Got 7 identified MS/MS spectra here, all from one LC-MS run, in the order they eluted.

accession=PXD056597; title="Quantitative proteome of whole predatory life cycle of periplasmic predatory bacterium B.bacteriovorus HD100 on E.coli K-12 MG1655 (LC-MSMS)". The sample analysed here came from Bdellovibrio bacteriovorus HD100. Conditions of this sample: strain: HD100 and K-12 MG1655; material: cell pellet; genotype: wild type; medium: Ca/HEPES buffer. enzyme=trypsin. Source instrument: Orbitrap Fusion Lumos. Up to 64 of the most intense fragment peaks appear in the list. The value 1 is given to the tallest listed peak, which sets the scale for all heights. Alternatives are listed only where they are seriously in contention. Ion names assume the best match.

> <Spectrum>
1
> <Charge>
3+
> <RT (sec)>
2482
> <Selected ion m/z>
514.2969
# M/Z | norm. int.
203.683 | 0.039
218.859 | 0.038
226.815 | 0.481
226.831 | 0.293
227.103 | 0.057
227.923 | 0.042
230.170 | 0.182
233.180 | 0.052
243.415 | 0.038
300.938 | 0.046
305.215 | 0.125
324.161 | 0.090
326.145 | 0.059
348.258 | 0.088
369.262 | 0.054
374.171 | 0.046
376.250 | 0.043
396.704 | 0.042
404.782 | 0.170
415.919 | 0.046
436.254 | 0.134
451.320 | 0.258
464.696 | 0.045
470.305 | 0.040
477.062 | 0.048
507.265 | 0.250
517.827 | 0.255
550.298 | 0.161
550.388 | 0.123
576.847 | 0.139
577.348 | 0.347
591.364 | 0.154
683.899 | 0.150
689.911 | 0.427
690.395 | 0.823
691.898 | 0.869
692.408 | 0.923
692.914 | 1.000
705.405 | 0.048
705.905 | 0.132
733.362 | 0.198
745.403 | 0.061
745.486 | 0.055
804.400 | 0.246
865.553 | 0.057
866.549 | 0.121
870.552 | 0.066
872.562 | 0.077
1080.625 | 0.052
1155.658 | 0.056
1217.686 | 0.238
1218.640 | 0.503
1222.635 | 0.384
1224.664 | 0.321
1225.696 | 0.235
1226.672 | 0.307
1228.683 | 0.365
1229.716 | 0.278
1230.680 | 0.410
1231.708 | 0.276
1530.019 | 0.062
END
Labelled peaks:
m/z 451.320: y1 +K[+304.2071]
m/z 550.388: y2 +V
m/z 436.254: b1 +[+304.2071]-M
m/z 550.298: b2 +N
m/z 305.215: cleaved tag
Candidates, best first:
1. [+304.2071]-MNNQAQVK[+304.2071] (prob. 0.90)
Monoisotopic mass: 1539.8688 Da
Precursor mass error: +0.0 ppm
Bonds covered: 4 of 7
Precursor neutral mass: 1539.869 Da

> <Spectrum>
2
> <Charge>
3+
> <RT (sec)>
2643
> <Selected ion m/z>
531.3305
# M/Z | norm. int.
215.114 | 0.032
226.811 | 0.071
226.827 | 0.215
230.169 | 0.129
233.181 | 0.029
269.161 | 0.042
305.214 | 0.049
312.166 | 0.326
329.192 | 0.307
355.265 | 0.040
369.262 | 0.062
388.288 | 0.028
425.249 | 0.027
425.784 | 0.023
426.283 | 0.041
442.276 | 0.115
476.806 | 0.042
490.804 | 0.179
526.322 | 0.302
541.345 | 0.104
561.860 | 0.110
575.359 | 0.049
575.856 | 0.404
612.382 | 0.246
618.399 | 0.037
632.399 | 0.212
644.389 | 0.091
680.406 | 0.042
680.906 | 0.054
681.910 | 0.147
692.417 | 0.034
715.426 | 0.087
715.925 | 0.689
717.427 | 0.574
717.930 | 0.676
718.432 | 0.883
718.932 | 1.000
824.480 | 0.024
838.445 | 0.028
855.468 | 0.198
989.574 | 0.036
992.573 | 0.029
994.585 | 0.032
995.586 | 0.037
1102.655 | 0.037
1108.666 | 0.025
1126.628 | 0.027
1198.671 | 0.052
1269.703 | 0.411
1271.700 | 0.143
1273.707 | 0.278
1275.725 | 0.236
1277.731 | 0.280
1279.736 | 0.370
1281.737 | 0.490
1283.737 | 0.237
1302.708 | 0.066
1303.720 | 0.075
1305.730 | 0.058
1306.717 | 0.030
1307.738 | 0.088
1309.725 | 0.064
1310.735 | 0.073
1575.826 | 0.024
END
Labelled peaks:
m/z 329.192: y3 +PGR
m/z 442.276: y4 +L
m/z 541.345: y5 +V
m/z 612.382: y6 +A
m/z 855.468: y8 +NE
m/z 369.262: b1++ +[+304.2071]-K[+304.2071]
m/z 426.283: b2++ +N
m/z 490.804: b3++ +E
m/z 526.322: b4++ +A
m/z 575.856: b5++ +V
m/z 632.399: b6++ +L
m/z 215.114: y2-NH3
m/z 312.166: y3-NH3
m/z 425.249: y4-NH3
m/z 838.445: y8-NH3
m/z 305.214: cleaved tag
Candidates, best first:
1. [+304.2071]-K[+304.2071]NEAVLPGR (prob. 0.99)
Monoisotopic mass: 1590.9703 Da
Precursor mass error: -0.4 ppm
Bonds covered: 6 of 8
Precursor neutral mass: 1590.970 Da

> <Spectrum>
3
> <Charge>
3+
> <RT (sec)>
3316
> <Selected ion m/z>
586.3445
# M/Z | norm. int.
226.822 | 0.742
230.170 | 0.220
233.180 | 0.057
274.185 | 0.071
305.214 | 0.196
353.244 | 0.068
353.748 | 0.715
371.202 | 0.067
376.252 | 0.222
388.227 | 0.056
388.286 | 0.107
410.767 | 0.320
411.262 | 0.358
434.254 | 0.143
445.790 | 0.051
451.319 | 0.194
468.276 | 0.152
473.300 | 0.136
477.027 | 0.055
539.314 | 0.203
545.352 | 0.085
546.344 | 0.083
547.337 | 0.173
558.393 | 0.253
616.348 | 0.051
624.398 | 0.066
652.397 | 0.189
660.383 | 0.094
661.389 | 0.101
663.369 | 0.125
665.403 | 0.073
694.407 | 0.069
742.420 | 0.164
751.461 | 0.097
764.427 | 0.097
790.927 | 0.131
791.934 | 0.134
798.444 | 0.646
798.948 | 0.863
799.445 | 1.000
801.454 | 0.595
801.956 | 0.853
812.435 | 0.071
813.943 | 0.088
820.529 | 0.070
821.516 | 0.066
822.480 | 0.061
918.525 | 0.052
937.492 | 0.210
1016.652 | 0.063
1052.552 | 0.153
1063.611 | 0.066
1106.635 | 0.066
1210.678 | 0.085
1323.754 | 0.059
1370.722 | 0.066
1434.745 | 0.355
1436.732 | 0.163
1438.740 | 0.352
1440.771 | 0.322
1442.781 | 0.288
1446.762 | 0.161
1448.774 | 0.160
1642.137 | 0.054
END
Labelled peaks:
m/z 274.185: y2 +VR
m/z 388.227: y3 +N
m/z 820.529: y4 +K[+304.2071]
m/z 410.767: y4++
m/z 468.276: y5++ +D
m/z 1063.611: y6 +Q
m/z 1210.678: y7 +F
m/z 1323.754: y8 +L
m/z 434.254: b1 +[+304.2071]-E
m/z 547.337: b2 +L
m/z 694.407: b3 +F
m/z 937.492: b5 +QD
m/z 742.420: b7++ +K[+304.2071]N
m/z 371.202: y3-NH3
m/z 918.525: y5-NH3
m/z 305.214: cleaved tag
Candidates, best first:
1. [+304.2071]-ELFQDK[+304.2071]NVR (prob. 0.90)
Monoisotopic mass: 1756.0129 Da
Precursor mass error: -0.7 ppm
Bonds covered: 7 of 8
Precursor neutral mass: 1756.012 Da

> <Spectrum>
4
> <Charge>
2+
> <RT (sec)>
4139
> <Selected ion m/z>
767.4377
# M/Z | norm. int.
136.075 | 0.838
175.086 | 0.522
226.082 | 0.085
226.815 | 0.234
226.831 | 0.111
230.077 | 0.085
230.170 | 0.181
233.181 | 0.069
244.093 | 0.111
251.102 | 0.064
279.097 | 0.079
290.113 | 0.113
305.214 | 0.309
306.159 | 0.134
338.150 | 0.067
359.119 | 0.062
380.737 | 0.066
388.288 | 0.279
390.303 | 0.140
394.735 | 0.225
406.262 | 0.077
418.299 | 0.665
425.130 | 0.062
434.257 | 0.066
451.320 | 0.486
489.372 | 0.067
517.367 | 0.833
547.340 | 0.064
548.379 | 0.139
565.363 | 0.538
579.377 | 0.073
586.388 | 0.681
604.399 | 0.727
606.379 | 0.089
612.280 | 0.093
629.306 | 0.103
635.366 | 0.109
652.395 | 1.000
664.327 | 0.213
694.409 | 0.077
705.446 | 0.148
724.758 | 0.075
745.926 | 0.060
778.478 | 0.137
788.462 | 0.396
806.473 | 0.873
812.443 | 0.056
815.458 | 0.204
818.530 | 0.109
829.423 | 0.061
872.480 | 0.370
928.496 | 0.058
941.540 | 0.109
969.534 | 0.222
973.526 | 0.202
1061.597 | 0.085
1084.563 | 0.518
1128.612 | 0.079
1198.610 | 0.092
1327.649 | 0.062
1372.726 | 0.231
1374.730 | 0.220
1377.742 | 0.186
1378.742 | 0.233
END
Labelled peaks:
m/z 306.159: y2 +MR
m/z 629.306: y5 +PPE
m/z 829.423: y7 +IS
m/z 928.496: y8 +V
m/z 1128.612: y10 +SL
m/z 406.262: b1 +[+304.2071]-T
m/z 606.379: b3 +SL
m/z 705.446: b4 +V
m/z 818.530: b5 +I
m/z 612.280: y5-NH3
m/z 305.214: cleaved tag
Candidates, best first:
1. [+304.2071]-TSLVISPPEMR (prob. 0.90)
Monoisotopic mass: 1532.8557 Da
Precursor mass error: +3.4 ppm
Bonds covered: 6 of 10
Precursor neutral mass: 1532.861 Da

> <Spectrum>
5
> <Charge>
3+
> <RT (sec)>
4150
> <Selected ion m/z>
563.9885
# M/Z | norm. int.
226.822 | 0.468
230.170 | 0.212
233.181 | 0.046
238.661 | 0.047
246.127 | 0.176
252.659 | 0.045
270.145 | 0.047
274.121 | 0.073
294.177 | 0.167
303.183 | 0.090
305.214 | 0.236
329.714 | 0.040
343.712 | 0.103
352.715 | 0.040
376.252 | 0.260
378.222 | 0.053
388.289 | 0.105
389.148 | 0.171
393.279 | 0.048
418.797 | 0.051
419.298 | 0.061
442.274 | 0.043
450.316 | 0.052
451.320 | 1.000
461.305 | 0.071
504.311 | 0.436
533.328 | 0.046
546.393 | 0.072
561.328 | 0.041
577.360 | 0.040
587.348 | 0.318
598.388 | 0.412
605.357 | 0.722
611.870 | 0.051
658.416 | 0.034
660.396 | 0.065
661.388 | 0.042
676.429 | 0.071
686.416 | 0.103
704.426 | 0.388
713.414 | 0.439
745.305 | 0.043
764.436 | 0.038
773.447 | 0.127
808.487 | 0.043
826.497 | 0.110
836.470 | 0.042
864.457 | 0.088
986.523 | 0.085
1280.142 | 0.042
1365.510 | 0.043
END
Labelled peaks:
m/z 451.320: y1 +K[+304.2071]
m/z 598.388: y2 +F
m/z 713.414: y3 +D
m/z 826.497: y4 +L
m/z 986.523: y5 +C[+57.0215]
m/z 376.252: b1 +[+304.2071]-A
m/z 504.311: b2 +Q
m/z 605.357: b3 +T
m/z 704.426: b4 +V
m/z 864.457: b5 +C[+57.0215]
m/z 808.487: y4-H2O
m/z 587.348: b3-H2O
m/z 686.416: b4-H2O
m/z 577.360: a3
m/z 676.429: a4
m/z 246.127: int. C[+57.0215]L-CO
m/z 274.121: int. C[+57.0215]L
m/z 389.148: int. C[+57.0215]LD
m/z 305.214: cleaved tag
Candidates, best first:
1. [+304.2071]-AQTVC[+57.0215]LDFK[+304.2071] (prob. 0.99)
Monoisotopic mass: 1688.9417 Da
Precursor mass error: +1.2 ppm
Bonds covered: 8 of 8
Precursor neutral mass: 1688.944 Da

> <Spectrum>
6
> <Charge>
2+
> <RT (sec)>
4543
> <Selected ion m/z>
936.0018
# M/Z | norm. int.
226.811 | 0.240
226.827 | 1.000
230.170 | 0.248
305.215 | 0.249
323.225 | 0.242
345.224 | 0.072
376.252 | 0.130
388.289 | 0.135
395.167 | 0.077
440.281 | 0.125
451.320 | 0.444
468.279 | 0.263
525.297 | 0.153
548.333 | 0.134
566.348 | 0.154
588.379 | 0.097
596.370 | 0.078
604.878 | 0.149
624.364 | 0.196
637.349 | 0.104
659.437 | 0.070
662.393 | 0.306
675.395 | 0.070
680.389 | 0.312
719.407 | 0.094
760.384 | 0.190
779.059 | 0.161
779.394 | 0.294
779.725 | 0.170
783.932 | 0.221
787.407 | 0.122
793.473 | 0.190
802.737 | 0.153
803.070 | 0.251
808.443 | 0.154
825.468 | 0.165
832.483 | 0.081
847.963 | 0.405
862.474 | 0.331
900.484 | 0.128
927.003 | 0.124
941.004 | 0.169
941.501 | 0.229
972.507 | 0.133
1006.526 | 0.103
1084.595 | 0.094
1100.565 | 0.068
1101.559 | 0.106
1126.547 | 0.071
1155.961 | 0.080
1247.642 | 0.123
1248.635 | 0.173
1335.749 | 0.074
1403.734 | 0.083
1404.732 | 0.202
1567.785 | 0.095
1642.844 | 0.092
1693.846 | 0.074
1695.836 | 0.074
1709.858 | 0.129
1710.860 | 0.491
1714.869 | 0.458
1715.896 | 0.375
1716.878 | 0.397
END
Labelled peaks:
m/z 345.224: y3 +VAR
m/z 787.407: y8
m/z 900.484: y9 +I
m/z 1100.565: y11 +AE
m/z 1247.642: y12 +F
m/z 1403.734: y14 +GV
m/z 468.279: b1 +[+304.2071]-Y
m/z 525.297: b2 +G
m/z 624.364: b3 +V
m/z 1084.595: b7
m/z 440.281: a1
m/z 596.370: a3
m/z 927.003: prec-H2O++
m/z 305.215: cleaved tag
m/z 1248.635: y12 13C
Candidates, best first:
1. [+304.2071]-YGVFAEIGAGQEVAR (prob. 0.90)
Monoisotopic mass: 1869.9910 Da
Precursor mass error: -1.0 ppm
Bonds covered: 7 of 14
Precursor neutral mass: 1869.989 Da

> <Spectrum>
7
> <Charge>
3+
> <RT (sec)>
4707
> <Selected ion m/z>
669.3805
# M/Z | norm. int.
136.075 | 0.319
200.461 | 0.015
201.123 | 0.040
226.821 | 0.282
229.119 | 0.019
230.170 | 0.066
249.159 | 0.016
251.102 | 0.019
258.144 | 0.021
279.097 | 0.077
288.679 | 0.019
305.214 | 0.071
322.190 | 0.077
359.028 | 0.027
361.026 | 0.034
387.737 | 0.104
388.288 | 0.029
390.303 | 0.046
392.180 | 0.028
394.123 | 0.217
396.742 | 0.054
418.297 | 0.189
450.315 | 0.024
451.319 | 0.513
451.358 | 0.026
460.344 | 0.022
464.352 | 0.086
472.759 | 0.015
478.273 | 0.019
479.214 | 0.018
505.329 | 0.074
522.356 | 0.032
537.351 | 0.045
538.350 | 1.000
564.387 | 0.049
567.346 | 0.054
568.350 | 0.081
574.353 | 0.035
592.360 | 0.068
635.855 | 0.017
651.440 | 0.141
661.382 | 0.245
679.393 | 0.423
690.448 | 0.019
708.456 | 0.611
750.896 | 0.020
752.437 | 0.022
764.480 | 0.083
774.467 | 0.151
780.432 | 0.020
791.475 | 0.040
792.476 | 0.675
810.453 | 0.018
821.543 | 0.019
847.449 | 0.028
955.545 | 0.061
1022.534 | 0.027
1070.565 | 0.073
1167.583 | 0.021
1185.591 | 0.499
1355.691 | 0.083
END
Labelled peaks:
m/z 451.319: y1 +K[+304.2071]
m/z 538.350: y2 +S
m/z 651.440: y3 +I
m/z 708.456: y4 +G
m/z 821.543: y5 +I
m/z 418.297: b1 +[+304.2071]-I
m/z 505.329: b2 +S
m/z 592.360: b3 +S
m/z 679.393: b4 +S
m/z 792.476: b5 +L
m/z 955.545: b6 +Y
m/z 1070.565: b7 +D
m/z 1185.591: b8 +D
m/z 1355.691: b10 +IG
m/z 690.448: y4-H2O
m/z 574.353: b3-H2O
m/z 661.382: b4-H2O
m/z 774.467: b5-H2O
m/z 1167.583: b8-H2O
m/z 390.303: a1
m/z 764.480: a5
m/z 201.123: int. SL
m/z 229.119: int. DI
m/z 251.102: int. YD-CO
m/z 258.144: int. GIS
m/z 279.097: int. YD
m/z 392.180: int. LYD
m/z 394.123: int. YDD
m/z 479.214: int. SLYD
m/z 136.075: Y immonium
m/z 305.214: cleaved tag
Candidates, best first:
1. [+304.2071]-ISSSLYDDIGISK[+304.2071] (prob. 0.99)
Monoisotopic mass: 2005.1229 Da
Precursor mass error: -1.6 ppm
Bonds covered: 12 of 12
Precursor neutral mass: 2005.120 Da